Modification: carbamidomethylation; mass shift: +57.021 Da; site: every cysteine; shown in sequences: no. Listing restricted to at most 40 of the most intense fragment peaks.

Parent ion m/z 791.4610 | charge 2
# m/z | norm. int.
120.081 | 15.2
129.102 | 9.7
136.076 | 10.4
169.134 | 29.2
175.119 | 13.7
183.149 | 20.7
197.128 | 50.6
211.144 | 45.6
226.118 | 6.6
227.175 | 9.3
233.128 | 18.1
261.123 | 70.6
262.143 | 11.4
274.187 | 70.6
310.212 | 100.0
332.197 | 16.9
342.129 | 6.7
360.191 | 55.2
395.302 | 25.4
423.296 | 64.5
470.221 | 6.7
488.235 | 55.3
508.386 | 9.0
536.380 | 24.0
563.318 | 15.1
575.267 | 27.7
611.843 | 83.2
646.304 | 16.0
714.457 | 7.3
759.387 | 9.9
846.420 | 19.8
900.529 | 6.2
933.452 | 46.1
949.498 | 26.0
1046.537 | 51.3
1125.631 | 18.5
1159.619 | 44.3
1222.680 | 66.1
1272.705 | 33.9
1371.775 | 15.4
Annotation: 262.14 (y2), 488.24 (y4), 575.27 (y5), 646.30 (y6), 759.39 (y7), 846.42 (y8), 933.45 (y9), 1046.54 (y10), 1159.62 (y11), 1272.71 (y12), 1371.78 (y13), 211.14 (b2), 310.21 (b3), 423.30 (b4), 536.38 (b5), 129.10 (y1-H2O), 470.22 (y4-H2O), 183.15 (a2), 395.30 (a4), 508.39 (a5), 169.13 (internal-PV-CO), 197.13 (internal-PV), 227.18 (internal-II), 342.13 (internal-PED)
Candidates, best first:
* IPVIILSSLASPEDK	confident
Chemical formula: C72H124N16O23
Precursor mass error: +3.1 ppm
Intensity explained: 59%
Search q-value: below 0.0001
Measured neutral mass: 1580.907 Da
Residues the ladder does not order: I1-P2, P12-E13, D14-K15

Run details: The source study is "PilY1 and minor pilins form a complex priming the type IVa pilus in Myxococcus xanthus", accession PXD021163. Sample origin: Myxococcus xanthus DK 1622. Sample details: strain: DK1622 derivative. The digestion used trypsin. The peptides were measured on Q Exactive.